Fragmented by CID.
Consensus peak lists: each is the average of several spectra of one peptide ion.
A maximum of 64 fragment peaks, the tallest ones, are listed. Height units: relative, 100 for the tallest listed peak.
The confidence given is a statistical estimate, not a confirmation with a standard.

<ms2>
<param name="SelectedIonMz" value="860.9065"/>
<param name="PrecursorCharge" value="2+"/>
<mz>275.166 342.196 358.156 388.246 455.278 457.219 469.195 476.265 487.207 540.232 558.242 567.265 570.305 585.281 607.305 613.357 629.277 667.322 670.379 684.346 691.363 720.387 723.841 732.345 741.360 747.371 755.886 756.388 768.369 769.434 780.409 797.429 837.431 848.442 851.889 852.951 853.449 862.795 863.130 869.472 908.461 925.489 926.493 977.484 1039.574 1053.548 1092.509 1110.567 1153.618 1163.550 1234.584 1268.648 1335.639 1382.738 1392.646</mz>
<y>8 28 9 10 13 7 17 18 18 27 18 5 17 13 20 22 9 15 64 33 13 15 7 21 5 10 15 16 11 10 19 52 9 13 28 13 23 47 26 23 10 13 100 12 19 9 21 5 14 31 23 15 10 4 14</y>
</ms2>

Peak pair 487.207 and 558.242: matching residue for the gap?
Here the gap is 71.035, a match for alanine (A) with its residue mass of 71.037.

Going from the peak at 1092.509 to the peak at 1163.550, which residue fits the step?
The two peaks differ by 71.041; this matches alanine (A), residue mass 71.037.

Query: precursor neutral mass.
A neutral mass of 1719.798 Da follows from (m/z − 1.00728) × 2.

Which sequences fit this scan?
DAAAGTAADEQLMDTLK
Probability: 99%

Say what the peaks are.
m/z 469.195: b6-H2O
m/z 476.265: y4
m/z 487.207: b6
m/z 540.232: b7-H2O
m/z 558.242: b7
m/z 607.305: y5
m/z 629.277: b8
m/z 720.387: y6
m/z 732.345: y14 2+
m/z 848.442: y7
m/z 851.889: parent-H2O 2+
m/z 977.484: y8
m/z 1092.509: y9
m/z 1163.550: y10
m/z 1234.584: y11
m/z 1335.639: y12
m/z 1392.646: y13

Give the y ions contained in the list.
y4, y5, y6, y7, y8, y9, y10, y11, y12, y13 and y14.

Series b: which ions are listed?
b6, b7 and b8.

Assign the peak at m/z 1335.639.
m/z 1335.639 is labelled y12, which refers to the last 12 residues (TAADEQLMDTLK), charge 1+.